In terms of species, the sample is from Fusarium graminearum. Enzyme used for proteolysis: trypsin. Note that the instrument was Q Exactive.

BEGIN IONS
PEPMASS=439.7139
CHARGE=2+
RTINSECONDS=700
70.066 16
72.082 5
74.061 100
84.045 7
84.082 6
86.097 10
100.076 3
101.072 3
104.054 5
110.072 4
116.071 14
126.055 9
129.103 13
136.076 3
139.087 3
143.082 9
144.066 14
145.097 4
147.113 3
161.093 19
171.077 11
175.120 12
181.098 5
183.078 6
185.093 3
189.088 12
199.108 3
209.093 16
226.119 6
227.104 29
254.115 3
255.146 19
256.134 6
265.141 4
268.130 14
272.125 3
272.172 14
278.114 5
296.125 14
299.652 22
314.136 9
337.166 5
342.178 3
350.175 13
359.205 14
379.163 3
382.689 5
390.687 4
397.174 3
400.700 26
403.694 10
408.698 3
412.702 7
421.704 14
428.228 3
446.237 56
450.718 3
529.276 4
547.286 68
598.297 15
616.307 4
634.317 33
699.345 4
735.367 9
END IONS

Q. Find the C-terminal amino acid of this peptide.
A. Arginine, R.

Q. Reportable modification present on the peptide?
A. Yes: acetylation on the N-terminus.

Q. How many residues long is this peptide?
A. It has 8 residues.

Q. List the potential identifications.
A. (+42.01)-TTSTSSPR, probability 0.99

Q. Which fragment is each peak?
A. 70.066 immonium P, 74.061 immonium T, 116.071 a_1, 144.066 b_1, 161.093 int(TS-28), 171.077 int(TS-18), 175.120 y_1, 185.093 int(SP), 189.088 int(TS), 227.104 b_2-18, 254.115 int(SSP-18), 255.146 y_2-17, 265.141 y_5-18^2, 272.125 int(SSP), 272.172 y_2, 314.136 b_3-18, 342.178 y_3-17, 359.205 y_3, 428.228 y_4-18, 446.237 y_4, 529.276 y_5-18, 547.286 y_5, 616.307 y_6-18, 634.317 y_6, 735.367 y_7

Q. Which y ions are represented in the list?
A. y1, y2, y3, y4, y5, y6 and y7.

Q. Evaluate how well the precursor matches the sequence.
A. theoretical_mz=439.7143; error=-1.0 ppm.

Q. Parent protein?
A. Chromosome 2, complete genome (FG04420.1, I1RKK9, Gibberella zeae), residues 2 to 9.